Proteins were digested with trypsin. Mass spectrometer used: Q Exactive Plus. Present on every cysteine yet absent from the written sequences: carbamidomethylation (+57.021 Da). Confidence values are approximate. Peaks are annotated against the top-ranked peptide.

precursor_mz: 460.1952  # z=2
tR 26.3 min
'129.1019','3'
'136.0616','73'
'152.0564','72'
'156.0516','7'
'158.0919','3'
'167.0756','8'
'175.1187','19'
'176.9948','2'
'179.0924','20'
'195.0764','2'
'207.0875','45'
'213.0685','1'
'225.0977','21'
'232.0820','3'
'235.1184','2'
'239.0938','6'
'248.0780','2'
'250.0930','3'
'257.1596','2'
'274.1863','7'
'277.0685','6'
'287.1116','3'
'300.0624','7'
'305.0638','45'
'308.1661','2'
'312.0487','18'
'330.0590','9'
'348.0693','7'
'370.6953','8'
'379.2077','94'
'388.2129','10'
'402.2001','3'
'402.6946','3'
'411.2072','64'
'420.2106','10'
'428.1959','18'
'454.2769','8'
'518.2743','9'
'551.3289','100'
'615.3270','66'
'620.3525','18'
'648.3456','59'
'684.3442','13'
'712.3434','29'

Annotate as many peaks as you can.
175.12 -> y1 +R, 274.19 -> y2 +V, 518.27 -> y4 +PM[Oxidation], 615.33 -> y5 +P, 308.17 -> y5^2+, 305.06 -> b2 +HS[Phospho], 158.09 -> y1-NH3, 257.16 -> y2-NH3, 454.28 -> y4-CH4SO, 551.33 -> y5-CH4SO, 684.34 -> y6-H3PO4, 207.09 -> b2-H3PO4, 277.07 -> a2, 411.21 -> parent-H3PO4^2+, 428.20 -> parent-CH4SO^2+

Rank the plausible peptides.
HS[Phospho]PPM[Oxidation]VR
P(correct): 99%

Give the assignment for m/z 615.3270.
At m/z 615.3270: y5, corresponding to the last 5 residues (PPMVR), charge 1+.

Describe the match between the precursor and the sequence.
The mass error is -2.7 ppm, as the calculated m/z is 460.1964.

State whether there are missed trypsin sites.
None present.